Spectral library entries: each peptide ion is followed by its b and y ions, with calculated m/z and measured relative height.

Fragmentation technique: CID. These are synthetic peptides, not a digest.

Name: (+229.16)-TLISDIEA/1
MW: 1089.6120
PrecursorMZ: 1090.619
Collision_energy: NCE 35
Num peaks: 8
331.218 2 b1
444.302 10 b2
557.386 22 b3
644.418 8 b4
759.445 100 b5
760.409 3 y7
872.529 50 b6
1001.572 55 b7

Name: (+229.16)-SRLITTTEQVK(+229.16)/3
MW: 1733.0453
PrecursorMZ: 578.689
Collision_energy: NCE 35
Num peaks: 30
237.155 7 b2^2
293.697 6 b3^2
317.202 2 b1
350.239 3 b4^2
376.276 81 y1
400.763 5 b5^2
451.287 8 b6^2
473.303 3 b2
475.344 70 y2
501.811 11 b7^2
566.332 51 b8^2
586.387 22 b3
603.403 52 y3
630.361 100 b9^2
631.382 11 y9^2
679.896 37 b10^2
699.471 4 b4
709.432 2 y10^2
732.445 20 y4
800.519 3 b5
833.493 12 y5
901.567 4 b6
934.541 4 y6
1002.615 5 b7
1035.588 3 y7
1131.657 9 b8
1148.672 1 y8
1259.716 4 b9
1261.756 2 y9
1358.784 3 b10

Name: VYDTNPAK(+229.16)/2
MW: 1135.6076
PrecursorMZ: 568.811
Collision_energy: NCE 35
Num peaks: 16
263.139 5 b2
329.708 3 y4^2
376.276 10 y1
378.166 6 b3
380.232 2 y5^2
437.745 5 y6^2
447.313 10 y2
479.214 11 b4
519.277 7 y7^2
544.366 100 y3
593.257 40 b5
658.409 9 y4
690.309 2 b6
759.456 6 y5
761.346 4 b7
874.483 9 y6

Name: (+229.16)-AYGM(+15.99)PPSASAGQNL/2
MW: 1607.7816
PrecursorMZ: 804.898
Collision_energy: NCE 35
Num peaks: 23
246.145 2 y2
301.207 3 b1
374.203 1 y3
431.225 7 y4
464.271 7 b2
502.262 9 y5
521.292 3 b3
589.294 23 y6
660.331 5 y7
668.328 100 b4
747.363 2 y8
765.380 8 b5
844.416 2 y9
941.469 65 y10
949.465 9 b7
1020.502 37 b8
1088.504 2 y11
1107.534 12 b9
1145.526 3 y12
1178.571 15 b10
1235.593 3 b11
1308.589 2 y13
1363.651 8 b12

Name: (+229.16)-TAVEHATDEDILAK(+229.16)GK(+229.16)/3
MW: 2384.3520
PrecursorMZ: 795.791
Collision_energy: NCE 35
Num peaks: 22
376.276 5 y1
433.297 2 y2
487.842 1 y5^2
544.384 6 y6^2
601.897 2 y7^2
630.366 2 b4
649.807 4 b10^2
666.419 4 y8^2
706.349 2 b11^2
723.932 1 y9^2
762.891 4 b12^2
767.425 3 b5
774.456 100 y10^2
809.974 1 y11^2
861.592 2 y4
878.504 2 y12^2
974.676 1 y5
977.038 2 b14^2
992.559 1 y14^2
1005.549 4 b15^2
1054.537 1 b8
1298.606 1 b10